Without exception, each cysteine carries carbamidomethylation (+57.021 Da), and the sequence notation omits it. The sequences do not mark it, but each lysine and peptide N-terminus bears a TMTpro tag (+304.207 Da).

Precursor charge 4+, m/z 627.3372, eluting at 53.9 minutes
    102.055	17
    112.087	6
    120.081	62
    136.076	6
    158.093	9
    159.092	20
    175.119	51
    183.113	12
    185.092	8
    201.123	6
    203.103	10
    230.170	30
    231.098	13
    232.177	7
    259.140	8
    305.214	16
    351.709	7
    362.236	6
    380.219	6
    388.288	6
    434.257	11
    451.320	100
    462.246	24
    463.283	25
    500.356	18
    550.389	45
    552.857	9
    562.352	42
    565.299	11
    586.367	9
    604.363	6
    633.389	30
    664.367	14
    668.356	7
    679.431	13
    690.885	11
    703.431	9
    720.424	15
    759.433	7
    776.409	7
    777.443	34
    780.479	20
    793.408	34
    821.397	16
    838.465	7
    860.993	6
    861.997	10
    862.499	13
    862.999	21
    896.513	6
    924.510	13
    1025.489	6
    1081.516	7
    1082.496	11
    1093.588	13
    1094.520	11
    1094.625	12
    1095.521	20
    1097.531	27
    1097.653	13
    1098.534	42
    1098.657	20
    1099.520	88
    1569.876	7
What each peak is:
y1	451.32
y2	550.39
y3	679.43
y4	780.48
b1	362.24
b2	463.28
b3	562.35
b4	633.39
b5	720.42
b6	777.44
b7	924.51
b6-H2O	759.43
a7	896.51
immonium E	102.06
immonium F	120.08
whole tag	305.21
Putative IDs: {"GTVASGFTTNSNGEVTEVK": 0.99}
PTMs: only the fixed ones
Elemental formula: C95[13C]14H178N24[15N]4O38
Monoisotopic mass: 2505.3208 Da
Precursor error: -0.4 ppm
Cleavages seen: 11 of 18
Measured neutral mass: 2505.320 Da
Residues the ladder does not order: T8-V15

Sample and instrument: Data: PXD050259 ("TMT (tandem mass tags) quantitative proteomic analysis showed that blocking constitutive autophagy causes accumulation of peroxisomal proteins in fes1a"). The material is from Arabidopsis thaliana. Recorded for this sample: material: seedlings; medium: MS solid medium. Peptides were generated by digestion with trypsin. Instrument: Q Exactive HF, HCD.